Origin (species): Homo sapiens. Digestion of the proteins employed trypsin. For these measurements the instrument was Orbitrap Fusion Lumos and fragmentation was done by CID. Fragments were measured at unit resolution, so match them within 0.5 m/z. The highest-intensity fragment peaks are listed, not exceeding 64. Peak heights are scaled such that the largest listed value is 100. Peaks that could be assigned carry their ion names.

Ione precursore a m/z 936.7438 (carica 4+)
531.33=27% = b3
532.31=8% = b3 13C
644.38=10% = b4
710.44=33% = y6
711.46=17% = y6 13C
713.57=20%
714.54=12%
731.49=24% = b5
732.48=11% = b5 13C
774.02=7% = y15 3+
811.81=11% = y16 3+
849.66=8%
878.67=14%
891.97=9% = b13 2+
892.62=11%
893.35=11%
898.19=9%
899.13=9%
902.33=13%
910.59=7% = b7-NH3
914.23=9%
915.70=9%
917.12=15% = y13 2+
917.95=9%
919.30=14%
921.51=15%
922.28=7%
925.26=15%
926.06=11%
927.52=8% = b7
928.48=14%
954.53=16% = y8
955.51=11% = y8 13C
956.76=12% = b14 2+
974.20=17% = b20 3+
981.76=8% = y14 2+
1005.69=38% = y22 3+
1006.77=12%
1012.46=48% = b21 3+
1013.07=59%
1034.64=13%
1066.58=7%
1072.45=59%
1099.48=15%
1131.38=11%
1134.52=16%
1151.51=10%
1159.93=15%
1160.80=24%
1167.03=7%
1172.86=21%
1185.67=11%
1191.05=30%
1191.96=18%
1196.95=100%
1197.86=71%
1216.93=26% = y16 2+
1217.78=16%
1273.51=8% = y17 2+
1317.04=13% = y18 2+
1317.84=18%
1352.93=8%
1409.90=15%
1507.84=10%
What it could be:
* [TMT6plex]-DADLSPVNASIIK[TMT6plex]ENYEK[TMT6plex]DEDFLSSTR (0.99)
Chemical formula: C155[13C]12H266N37[15N]3O56
Monoisotopic mass: 3742.9510 Da
Precursor error: -1.3 ppm
Intensity explained: 33%
Bond coverage: 13 of 26
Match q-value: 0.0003
Neutral mass: 3742.946 Da
Order not shown by the fragments: D1-D3, P6-V7, N8-A9, N15-D19, F22-R27